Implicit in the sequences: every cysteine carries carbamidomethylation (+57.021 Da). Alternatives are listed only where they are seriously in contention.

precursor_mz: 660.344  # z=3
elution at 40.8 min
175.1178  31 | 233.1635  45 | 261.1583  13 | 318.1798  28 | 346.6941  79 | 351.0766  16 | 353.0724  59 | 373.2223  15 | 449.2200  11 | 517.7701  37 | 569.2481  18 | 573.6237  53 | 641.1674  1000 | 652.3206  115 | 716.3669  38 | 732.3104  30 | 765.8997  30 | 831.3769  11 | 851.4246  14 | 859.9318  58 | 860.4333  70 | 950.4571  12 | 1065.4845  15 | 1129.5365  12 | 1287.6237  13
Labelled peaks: 175.1178 y_1 +R; 346.6941 y_5++; 517.7701 y_8++ +QVD; 652.3206 y_11++ +PGD; 716.3669 y_12++ +K; 765.8997 y_13++ +V; 859.9318 y_15++ +GM; 573.6237 y_15+++; 261.1583 b_2 +FL; 318.1798 b_3 +G; 449.2200 b_4 +M; 1287.6237 b_12; 851.4246 y_15-NH3++; 233.1635 a_2; 860.4333 y_15++ isotope
Top hit: FLGMVKPGDQVDFRVDR, near certain, 99%
Theoretical neutral mass: 1978.0095 Da | Explained intensity: 35% | Bond coverage: 8 of 16 | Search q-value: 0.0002 | Protein match: Fatty acid synthase (MSMEI_4637, I7GCU8) | Observed mass: 1978.010 Da

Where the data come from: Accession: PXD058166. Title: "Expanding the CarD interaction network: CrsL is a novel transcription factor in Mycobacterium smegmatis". organism=Mycolicibacterium smegmatis. Recorded for this sample: material: cells; genotype: CarD-FLAG; treatment: anhydrotetracycline induction; dose: 1 ng/mL anhydrotetracycline; time: exponential phase (6 h); medium: Middlebrook 7H9 with 0.2% glycerol and 0.05% Tween 80; extract: anti-FLAG immunoprecipitation eluate. Enzymatic digestion was performed using trypsin. Spectra from Orbitrap Fusion Lumos, fragmentation method HCD.